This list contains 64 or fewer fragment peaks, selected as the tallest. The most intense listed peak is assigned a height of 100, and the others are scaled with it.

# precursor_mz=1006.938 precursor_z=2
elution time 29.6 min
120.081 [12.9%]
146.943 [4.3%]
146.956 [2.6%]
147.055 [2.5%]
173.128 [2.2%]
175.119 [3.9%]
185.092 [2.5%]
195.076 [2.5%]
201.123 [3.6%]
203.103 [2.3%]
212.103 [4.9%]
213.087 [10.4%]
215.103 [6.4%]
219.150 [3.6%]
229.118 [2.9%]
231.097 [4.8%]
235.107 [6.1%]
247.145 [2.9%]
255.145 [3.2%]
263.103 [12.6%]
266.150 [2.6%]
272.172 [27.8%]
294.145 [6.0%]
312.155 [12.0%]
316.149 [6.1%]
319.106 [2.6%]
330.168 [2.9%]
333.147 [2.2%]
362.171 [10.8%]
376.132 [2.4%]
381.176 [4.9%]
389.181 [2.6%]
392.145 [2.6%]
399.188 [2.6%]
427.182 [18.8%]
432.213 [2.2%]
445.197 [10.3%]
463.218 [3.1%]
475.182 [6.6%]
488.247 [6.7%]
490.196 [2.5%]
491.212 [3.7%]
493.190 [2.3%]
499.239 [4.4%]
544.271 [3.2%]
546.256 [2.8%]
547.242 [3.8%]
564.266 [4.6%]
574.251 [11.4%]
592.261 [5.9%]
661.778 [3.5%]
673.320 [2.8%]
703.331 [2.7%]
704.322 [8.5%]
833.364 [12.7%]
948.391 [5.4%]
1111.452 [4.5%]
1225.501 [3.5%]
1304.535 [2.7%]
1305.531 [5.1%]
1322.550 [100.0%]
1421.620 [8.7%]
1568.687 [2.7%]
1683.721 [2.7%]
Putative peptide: ETVDFVPNYDESESEPR - 99%
Matched intensity: 83% | Bonds covered: 13 of 16 | Measured neutral mass: 2011.861 Da | Residues whose order the peaks leave open: E1-T2, S12-E13, S14-E15
Fragment ions: y1 (175.119) | y2 (272.172) | y4 (488.247) | y6 (704.322) | y7 (833.364) | y8 (948.391) | y9 (1111.452) | y10 (1225.501) | y11 (1322.550) | y11++ (661.778) | y12 (1421.620) | y13 (1568.687) | y14 (1683.721) | b2 (231.097) | b3 (330.168) | b4 (445.197) | b5 (592.261) | y2-NH3 (255.145) | y11-H2O (1304.535) | y11-NH3 (1305.531) | b2-H2O (213.087) | b3-H2O (312.155) | b4-H2O (427.182) | b5-H2O (574.251) | b6-H2O (673.320) | a2 (203.103) | a5 (564.266) | internal TV-CO (173.128) | internal TV (201.123) | internal PN (212.103) | internal VD (215.103) | internal FV-CO (219.150) | internal DF-CO (235.107) | internal FV (247.145) | internal DF (263.103) | internal TVD (316.149) | internal VDF (362.171) | internal TVDF (463.218) | internal PNYD (490.196) | immonium F (120.081)

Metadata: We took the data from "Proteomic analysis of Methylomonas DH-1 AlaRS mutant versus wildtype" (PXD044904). Organism(s): Methylomonas sp. Conditions of this sample: strain: DH-1; material: cells; medium: nitrate mineral salts medium with 20% methane. The peptides result from digestion with trypsin. Precursors were fragmented using HCD; instrument: Q Exactive Plus.